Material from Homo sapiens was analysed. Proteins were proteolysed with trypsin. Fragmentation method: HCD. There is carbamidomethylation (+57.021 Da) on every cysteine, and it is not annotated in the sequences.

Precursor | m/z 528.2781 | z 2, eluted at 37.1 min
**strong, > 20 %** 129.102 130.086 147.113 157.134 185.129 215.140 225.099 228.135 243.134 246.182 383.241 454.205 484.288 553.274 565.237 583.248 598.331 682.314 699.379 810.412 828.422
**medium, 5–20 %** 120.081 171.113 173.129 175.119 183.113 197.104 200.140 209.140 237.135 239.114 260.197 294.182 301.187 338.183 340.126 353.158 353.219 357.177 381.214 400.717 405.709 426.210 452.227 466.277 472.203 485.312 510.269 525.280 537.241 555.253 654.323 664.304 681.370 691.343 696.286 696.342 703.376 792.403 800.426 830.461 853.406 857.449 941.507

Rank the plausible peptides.
(carb)-ALETNTHVK
Est. probability: 99%

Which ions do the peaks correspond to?
129.10 is y(1)-18 | 130.09 is y(1)-17 | 147.11 is y(1) | 200.14 is a(2) | 209.14 is internal-HV-28 | 215.14 is internal-LE-28 | 228.14 is b(2) | 237.14 is internal-HV | 239.11 is internal-TH | 243.13 is internal-LE | 246.18 is y(2) | 338.18 is internal-THV | 353.16 is internal-NTH | 357.18 is b(3) | 383.24 is y(3) | 405.71 is y(7)-18^2 | 452.23 is internal-NTHV | 454.21 is internal-TNTH | 466.28 is y(4)-18 | 484.29 is y(4) | 598.33 is y(5) | 681.37 is y(6)-18 | 699.38 is y(6) | 810.41 is y(7)-18 | 828.42 is y(7) | 941.51 is y(8)

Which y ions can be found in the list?
y1, y2, y3, y4, y5, y6, y7 and y8.

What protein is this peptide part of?
Tropomodulin-2 (TMOD2, Q9NZR1), residues 221 to 229 (shared; other genes: 1).